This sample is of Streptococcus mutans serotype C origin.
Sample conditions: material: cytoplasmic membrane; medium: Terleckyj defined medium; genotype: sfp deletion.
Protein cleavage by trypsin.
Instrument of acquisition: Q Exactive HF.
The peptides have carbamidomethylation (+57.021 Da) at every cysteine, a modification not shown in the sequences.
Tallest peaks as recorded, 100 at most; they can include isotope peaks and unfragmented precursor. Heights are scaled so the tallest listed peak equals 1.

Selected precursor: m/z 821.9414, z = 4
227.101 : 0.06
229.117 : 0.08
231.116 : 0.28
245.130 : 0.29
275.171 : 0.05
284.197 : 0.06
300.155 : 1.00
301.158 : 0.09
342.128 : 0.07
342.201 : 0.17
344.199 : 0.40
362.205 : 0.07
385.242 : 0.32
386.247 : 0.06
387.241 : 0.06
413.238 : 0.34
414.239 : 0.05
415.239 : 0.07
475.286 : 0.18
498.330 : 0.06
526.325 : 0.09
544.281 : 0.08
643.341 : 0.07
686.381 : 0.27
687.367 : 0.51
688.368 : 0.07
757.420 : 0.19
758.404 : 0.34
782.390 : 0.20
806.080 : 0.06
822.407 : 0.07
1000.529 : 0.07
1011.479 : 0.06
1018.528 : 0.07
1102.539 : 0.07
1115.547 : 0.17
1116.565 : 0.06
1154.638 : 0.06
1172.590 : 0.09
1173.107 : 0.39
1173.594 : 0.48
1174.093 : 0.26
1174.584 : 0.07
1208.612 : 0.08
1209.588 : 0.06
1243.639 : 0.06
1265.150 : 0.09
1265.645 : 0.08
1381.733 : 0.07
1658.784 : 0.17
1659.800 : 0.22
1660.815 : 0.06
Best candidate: LADIIMVLAPDEIQKDIYKDEIAPN[Deamidated]LSAGK
Posterior probability: 0.90
Lower-ranked matches: none in contention
Modified residues: deamidation on N25
Molecular formula: C147H242N34O48S
Mass error: +3.1 ppm
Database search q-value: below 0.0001
Precursor neutral mass: 3283.736 Da
Matched peaks: y3 275.17, y4 362.21, y5 475.29, y7 687.37, y8 758.40, y10 1000.53, y11 1115.55, y12 1243.64, y21++ 1173.11, y21+++ 782.39, y22++ 1208.61, y22+++ 806.08, y23++ 1265.15, b3 300.16, b4 413.24, b5 526.33, a4 385.24, a5 498.33, int(DI) 229.12, int(MV) 231.12, int(IM) 245.13, int(VLA) 284.20, int(PDE) 342.13, int(DII) 342.20, int(IMV) 344.20, int(MVLA) 415.24, b3 M+1 301.16, a4 M+1 386.25, b4 M+1 414.24, y7 M+1 688.37, y23++ M+1 1265.65